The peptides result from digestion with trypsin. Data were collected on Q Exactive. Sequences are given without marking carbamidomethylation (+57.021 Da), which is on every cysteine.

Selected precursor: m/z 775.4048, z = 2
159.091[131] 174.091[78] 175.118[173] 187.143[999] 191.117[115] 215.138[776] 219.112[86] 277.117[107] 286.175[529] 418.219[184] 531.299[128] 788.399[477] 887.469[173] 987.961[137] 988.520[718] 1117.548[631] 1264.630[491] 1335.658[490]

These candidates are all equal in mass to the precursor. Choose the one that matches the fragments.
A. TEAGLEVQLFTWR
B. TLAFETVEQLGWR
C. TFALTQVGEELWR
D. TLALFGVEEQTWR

The answer is B, TLAFETVEQLGWR. b and y ion matches: 1 for A, 11 for B, 2 for C and 5 for D.

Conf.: very strong
Identified fragments: 187.143 = a2, 215.138 = b2, 988.520 = y8, 1117.548 = y9, 286.175 = b3, 1264.630 = y10, 1335.658 = y11, 788.399 = y6, 418.219 = y3, 175.118 = y1, 887.469 = y7, 159.091 = W immonium, 531.299 = y4, 191.117 = AF-CO internal, 277.117 = FE internal, 219.112 = AF internal